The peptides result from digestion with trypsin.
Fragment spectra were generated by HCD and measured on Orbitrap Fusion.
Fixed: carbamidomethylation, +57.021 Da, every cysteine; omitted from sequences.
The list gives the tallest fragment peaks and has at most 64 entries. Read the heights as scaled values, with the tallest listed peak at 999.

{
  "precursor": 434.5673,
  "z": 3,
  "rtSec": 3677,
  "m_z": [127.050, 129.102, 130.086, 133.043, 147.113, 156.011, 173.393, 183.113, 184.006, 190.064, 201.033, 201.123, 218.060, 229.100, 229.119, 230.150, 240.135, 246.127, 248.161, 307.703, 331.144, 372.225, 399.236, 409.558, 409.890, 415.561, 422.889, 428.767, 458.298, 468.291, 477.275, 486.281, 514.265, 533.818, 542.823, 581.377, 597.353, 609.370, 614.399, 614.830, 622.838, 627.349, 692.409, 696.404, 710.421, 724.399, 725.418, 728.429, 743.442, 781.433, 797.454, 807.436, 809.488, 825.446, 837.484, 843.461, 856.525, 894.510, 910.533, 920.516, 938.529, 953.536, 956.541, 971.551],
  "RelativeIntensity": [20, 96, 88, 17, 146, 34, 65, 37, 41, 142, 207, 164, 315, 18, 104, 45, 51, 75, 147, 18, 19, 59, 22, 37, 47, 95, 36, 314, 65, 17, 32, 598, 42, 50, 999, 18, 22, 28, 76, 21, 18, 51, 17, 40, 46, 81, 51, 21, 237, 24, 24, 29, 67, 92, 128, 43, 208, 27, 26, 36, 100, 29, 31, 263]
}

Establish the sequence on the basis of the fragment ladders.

The precursor ion (m/z 434.5673, charge 3+) has a neutral mass of 1300.680 Da.

The y series is read from the C-terminus and starts from water plus a proton (19.018):
y1 147.113: +128.095 = K
y2 248.161: +101.048 = T
y4 458.298: +210.137 = possibly L/I + P (order not shown)
y5 614.399: +156.101 = R
y6 743.442: +129.043 = E
y7 856.525: +113.083 = L/I
y8 971.551: +115.026 = D
Beyond the last y ion, up to the whole peptide (MH+): 330.14 = a stretch that the mass alone does not identify

b ions in order from the N-terminus, measured from a proton (1.007):
b2 218.060: +217.053 = possibly C(+57.02) + G (order not shown)
b3 331.144: +113.084 = L/I

These steps get as far as <gap 217.053>LDLER<gap 210.137>TK, leaving the gaps open. Leu and Ile weigh the same, so both are written L.

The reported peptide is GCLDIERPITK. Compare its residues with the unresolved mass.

- GC[+57.0215]: calculated 217.052, observed 217.053
- PI: calculated 210.137, observed 210.137
Whole peptide: calculated 1300.681 Da, measured 1300.680.

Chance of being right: 0.99
Assigned peaks: 147.113 is y1; 248.161 is y2; 458.298 is y4; 614.399 is y5; 307.703 is y5++; 743.442 is y6; 372.225 is y6++; 856.525 is y7; 428.767 is y7++; 971.551 is y8; 486.281 is y8++; 542.823 is y9++; 622.838 is y10++; 415.561 is y10+++; 218.060 is b2; 331.144 is b3; 129.102 is y1-H2O; 130.086 is y1-NH3; 230.150 is y2-H2O; 953.536 is y8-H2O; 477.275 is y8-H2O++; 533.818 is y9-H2O++; 190.064 is a2; 201.123 is internal-LD-CO; 229.119 is internal-LD; 399.236 is internal-IER; 468.291 is internal-RPIT; 514.265 is internal-DIER; 133.043 is immonium C(cam)